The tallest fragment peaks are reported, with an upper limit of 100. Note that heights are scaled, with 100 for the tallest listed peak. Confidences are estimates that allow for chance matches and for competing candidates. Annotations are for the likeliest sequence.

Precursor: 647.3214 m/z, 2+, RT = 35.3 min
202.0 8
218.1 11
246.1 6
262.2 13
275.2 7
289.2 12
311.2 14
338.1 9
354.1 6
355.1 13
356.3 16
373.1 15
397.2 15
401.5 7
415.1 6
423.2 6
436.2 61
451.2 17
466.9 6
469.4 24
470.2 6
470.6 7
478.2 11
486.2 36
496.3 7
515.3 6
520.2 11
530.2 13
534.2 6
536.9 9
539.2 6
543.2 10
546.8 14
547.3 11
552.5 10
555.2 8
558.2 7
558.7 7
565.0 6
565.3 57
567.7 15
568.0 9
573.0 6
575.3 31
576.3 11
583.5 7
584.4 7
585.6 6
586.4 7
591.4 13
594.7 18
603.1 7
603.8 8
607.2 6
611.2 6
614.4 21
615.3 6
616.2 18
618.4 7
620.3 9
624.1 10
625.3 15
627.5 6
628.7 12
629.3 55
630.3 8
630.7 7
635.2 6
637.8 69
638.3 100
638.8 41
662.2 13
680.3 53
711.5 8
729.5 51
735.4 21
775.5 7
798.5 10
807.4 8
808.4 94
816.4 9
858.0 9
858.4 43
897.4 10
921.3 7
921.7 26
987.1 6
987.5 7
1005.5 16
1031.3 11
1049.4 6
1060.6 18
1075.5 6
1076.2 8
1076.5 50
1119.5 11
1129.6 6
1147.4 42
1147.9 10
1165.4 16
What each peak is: y2 at 218.1 | y3 at 289.2 | y4 at 436.2 | y5 at 565.3 | y6 at 680.3 | y7 at 808.4 | y8 at 921.7 | y10++ at 546.8 | y11++ at 575.3 | y12++ at 603.8 | b3 at 202.0 | b5 at 373.1 | b6 at 486.2 | b7 at 614.4 | b8 at 729.5 | b9 at 858.4 | b10 at 1005.5 | b11 at 1076.5 | b12 at 1147.4 | y10-NH3 at 1075.5 | b5-H2O at 355.1 | b10-H2O at 987.5 | b12-H2O at 1129.6 | a7 at 586.4 | prec-H2O++ at 638.3 | b7 13C at 615.3
Sequence: SGGGNIKDEFAAK, 99%
Mods: none; Bonds covered: 11 of 12; Protein match: Peptidyl-prolyl cis-trans isomerase (AB1Y20_010968, A0AB34ILJ8); Residues: 91-103; Stretches of unproven order: G4-N5

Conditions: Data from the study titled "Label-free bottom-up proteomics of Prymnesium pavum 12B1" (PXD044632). The sample comes from Prymnesium parvum. Sample details: strain: 12B1; material: lyophilized cell pellet; extract: tryptic peptides (urea/SDS lysate). The protein sample was treated with trypsin for digestion. Setup: Orbitrap Fusion, CID. Expect fragment mass errors of up to 0.5 m/z.